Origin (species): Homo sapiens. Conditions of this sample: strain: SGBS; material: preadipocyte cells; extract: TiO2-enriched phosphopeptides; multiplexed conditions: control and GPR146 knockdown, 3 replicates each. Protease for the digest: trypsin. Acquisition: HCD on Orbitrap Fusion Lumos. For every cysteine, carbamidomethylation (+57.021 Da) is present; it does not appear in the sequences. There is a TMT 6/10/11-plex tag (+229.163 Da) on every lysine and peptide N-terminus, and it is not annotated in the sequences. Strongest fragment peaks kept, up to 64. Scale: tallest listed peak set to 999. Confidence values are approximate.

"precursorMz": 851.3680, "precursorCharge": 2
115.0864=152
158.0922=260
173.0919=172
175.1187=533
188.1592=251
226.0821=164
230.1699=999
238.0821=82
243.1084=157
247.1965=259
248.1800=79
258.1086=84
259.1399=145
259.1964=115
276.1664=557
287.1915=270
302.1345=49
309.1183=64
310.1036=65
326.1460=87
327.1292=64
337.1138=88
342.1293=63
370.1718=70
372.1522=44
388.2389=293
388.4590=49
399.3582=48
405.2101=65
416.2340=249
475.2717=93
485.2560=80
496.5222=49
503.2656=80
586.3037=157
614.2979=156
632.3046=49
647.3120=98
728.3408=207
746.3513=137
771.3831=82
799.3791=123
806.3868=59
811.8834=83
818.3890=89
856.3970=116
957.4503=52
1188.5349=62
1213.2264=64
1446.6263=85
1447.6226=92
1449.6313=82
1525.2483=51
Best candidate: GESENAGT[Phospho]NQETR [tentative, 60%] / GES[Phospho]ENAGTNQETR [tentative, 40%]
Same sequence; the site is what is uncertain.
Source protein: Serine/arginine-rich splicing factor 4 (SRSF4, Q08170); Measured neutral mass: 1700.721 Da
Explained peaks (top candidate): 175.1187: y1, 276.1664: y2, 405.2101: y3, 647.3120: y5, 287.1915: b1, 416.2340: b2, 503.2656: b3, 632.3046: b4, 746.3513: b5, 158.0922: y1-NH3, 259.1399: y2-NH3, 485.2560: b3-H2O, 614.2979: b4-H2O, 728.3408: b5-H2O, 799.3791: b6-H2O, 856.3970: b7-H2O, 957.4503: b8-H3PO4, 259.1964: a1, 388.2389: a2, 475.2717: a3, 243.1084: int NQ, 258.1086: int QE, 372.1522: int NQE, 230.1699: intact tag